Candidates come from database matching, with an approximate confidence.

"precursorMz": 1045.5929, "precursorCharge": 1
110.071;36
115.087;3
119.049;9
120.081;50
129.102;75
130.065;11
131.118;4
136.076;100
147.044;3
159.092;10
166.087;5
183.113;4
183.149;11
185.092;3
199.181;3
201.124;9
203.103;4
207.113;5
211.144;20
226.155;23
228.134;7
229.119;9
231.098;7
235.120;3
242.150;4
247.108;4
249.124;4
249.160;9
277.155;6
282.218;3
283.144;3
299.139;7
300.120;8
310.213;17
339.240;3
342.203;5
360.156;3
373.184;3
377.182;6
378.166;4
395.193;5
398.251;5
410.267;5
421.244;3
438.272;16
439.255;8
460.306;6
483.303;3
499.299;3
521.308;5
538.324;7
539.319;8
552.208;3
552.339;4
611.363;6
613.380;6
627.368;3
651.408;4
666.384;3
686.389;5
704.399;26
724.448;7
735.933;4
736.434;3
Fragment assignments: y1 +F 166.09, y3 +QT 395.19, y6 +PLV 704.40, b2 +EV 229.12, b3 +I 342.20, b4 +P 439.26, b5 +L 552.34, b6 +V 651.41, y2-H2O 249.12, y3-H2O 377.18, y6-H2O 686.39, b4-H2O 421.24, a2 201.12, int. VIP 310.21, int. PLVQ 438.27, int. PLVQT 539.32, imm F 120.08
Sequences that fit:
1. EVIPLVQTF (98%)
Chemical formula: C50H80N10O14; Intensity explained: 28%; Bonds covered: 6 of 8; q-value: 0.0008; Species: Homo sapiens; Precursor neutral mass: 1044.586 Da; Order taken from the database: E1-V2, Q7-T8

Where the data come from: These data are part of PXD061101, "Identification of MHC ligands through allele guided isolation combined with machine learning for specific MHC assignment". Organism: Homo sapiens. Conditions of this sample: strain: LP-1; material: cell line MHC class I immunopeptides; extract: 35% acetonitrile C18 elution. Data were acquired on peptides that had not been treated with a protease. Which instrument and fragmentation? Q Exactive and HCD.